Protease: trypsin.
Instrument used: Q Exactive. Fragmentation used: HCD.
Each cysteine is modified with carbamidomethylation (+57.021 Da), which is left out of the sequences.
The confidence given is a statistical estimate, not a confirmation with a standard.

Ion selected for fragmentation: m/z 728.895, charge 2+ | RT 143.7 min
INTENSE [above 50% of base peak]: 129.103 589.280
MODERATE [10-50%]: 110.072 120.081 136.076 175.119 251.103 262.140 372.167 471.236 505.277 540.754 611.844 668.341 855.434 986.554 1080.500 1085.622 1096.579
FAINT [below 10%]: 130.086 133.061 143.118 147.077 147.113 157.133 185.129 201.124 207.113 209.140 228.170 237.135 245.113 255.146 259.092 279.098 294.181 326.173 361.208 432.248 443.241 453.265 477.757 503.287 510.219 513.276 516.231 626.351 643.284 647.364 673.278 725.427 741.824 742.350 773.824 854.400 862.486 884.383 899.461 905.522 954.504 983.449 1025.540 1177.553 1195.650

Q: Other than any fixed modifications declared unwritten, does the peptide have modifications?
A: No modification to report.

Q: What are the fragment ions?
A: 372.167 b3, 611.844 y12²⁺, 262.140 y2, 986.554 y10, 110.072 imm(H), 136.076 imm(Y), 1096.579 b11, 855.434 b8, 471.236 b4, 1085.622 y11, 477.757 b9²⁺, 954.504 b9, 742.350 b7, 1025.540 b10, 513.276 b10²⁺, 1195.650 b12, 361.208 y3, 503.287 y5, 443.241 a4, 432.248 y4, 245.113 y2-NH3, 207.113 a2, 647.364 y13²⁺, 643.284 b6

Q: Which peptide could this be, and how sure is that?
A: YAHVGDVIVAAVKD (very strong)

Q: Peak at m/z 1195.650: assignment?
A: It is b12 at m/z 1195.650: the first 12 residues (YAHVGDVIVAAV), charge 1+.